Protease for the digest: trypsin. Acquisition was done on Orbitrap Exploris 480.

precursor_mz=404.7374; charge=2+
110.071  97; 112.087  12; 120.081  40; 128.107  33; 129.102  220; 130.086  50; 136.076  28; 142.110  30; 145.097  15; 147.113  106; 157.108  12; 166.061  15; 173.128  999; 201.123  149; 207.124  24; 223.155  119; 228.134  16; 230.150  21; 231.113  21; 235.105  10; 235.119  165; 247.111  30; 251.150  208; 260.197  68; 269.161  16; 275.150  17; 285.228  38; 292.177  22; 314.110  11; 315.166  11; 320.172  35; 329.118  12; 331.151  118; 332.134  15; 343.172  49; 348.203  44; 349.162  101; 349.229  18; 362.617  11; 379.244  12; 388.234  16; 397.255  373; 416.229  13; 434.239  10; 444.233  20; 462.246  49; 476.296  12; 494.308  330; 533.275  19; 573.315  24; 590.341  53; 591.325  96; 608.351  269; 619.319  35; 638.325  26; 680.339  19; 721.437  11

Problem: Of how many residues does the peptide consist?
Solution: Length: 7 residues.

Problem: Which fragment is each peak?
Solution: y1 = 147.113 | y2 = 260.197 | y3 = 397.255 | y4 = 494.308 | y5 = 608.351 | y6 = 721.437 | b2 = 201.123 | b3 = 315.166 | y1-18 = 129.102 | y1-17 = 130.086 | y3-18 = 379.244 | y4-18 = 476.296 | y5-17 = 591.325 | a2 = 173.128 | internal PH-28 = 207.124 | internal HI-28 = 223.155 | internal IN = 228.134 | internal PH = 235.119 | internal HI = 251.150 | internal PHI = 348.203 | internal NPH = 349.162 | internal INPH = 462.246 | immonium H = 110.071

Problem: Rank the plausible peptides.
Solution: SINPHIK
How sure: very strong, 99%
Lower-ranked matches: none

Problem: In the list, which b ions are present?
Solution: b2 and b3.

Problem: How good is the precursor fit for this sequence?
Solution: The m/z calculates to 404.7374, so the error is 0.0 ppm.